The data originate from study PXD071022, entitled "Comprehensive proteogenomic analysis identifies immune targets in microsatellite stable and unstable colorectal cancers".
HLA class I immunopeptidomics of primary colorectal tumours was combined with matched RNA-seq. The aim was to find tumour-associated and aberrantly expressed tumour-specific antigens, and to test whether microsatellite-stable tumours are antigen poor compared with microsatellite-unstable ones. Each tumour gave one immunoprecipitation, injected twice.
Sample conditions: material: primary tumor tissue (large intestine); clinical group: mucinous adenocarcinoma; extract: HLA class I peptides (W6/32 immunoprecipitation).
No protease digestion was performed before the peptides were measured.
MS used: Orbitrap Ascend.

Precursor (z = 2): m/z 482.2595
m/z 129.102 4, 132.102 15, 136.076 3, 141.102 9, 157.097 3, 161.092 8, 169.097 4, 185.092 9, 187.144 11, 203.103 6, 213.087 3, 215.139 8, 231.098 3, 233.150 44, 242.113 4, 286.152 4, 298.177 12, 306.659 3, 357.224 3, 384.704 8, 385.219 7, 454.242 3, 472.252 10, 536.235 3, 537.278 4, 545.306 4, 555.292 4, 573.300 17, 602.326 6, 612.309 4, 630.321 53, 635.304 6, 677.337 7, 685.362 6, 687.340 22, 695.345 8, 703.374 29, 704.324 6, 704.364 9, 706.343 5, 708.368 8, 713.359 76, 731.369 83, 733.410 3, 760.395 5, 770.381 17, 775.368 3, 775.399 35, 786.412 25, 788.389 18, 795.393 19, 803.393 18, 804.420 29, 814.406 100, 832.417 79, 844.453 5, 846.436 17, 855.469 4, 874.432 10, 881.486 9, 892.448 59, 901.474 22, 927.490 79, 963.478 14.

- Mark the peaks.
  132.102: y1+, 233.150: y2+, 286.152: b2+, 385.219: b3+, 472.252: b4+, 573.300: b5+, 630.321: b6+, 731.369: b7+, 832.417: b8+, 215.139: y2-H2O+, 454.242: b4-H2O+, 555.292: b5-H2O+, 612.309: b6-H2O+, 306.659: b6-H2O++, 713.359: b7-H2O+, 814.406: b8-H2O+, 357.224: a3+, 545.306: a5+, 602.326: a6+, 703.374: a7+, 804.420: a8+, 185.092: int(TT-H2O), 203.103: int(TT)

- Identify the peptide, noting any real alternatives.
  REVSTGTTI
Estimated confidence: 0.99
Other candidates: none in contention
Probably co-isolated: APDEKYVAA, 2+, precursor 482.24. Ions: 161.092: y2+, 169.097: b2+, 704.324: b6+, 795.393: y7+, 803.393: b7+, 874.432: b8+, 892.448: y8+